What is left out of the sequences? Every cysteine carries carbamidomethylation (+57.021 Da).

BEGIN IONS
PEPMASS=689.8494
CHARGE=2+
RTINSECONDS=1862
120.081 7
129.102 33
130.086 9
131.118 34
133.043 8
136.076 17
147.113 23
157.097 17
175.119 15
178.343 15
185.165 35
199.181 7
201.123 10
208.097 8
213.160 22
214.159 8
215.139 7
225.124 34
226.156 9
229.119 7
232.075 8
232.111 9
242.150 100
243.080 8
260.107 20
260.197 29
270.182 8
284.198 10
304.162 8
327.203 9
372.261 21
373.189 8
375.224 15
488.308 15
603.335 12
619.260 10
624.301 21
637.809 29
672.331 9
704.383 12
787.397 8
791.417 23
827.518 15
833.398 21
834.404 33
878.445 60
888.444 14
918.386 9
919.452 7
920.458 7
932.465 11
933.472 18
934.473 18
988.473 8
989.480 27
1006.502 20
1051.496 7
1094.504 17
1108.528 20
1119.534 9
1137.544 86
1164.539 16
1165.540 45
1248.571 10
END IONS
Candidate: IQMQSSTDLDLK
Est. probability: 0.99
Lower-ranked matches: n/a
Elemental formula: C57H99N15O22S | Bonds covered: 10 of 11 | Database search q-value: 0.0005 | Precursor neutral mass: 1377.684 Da | Specificity: one end was not made by the enzyme
Peak identities: 242.150 b2, 1137.544 y10, 878.445 y8, 225.124 b2-17, 129.102 y1-18, 260.197 y2, 989.480 y9-17, 147.113 y1, 791.417 y7, 624.301 y11-18^2+, 1006.502 y9, 260.107 int QM, 488.308 y4, 375.224 y3, 704.383 y6, 603.335 y5, 201.123 int DL-28, 1248.571 y11-17, 232.111 int QM-28, 1119.534 y10-18, 130.086 y1-17, 373.189 b3, 229.119 int DL

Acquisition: organism=Arabidopsis thaliana. Sample details: material: whole seedlings; time: 11 days old. The protein sample was treated with trypsin for digestion. Spectra were recorded on Orbitrap Fusion Lumos using HCD fragmentation.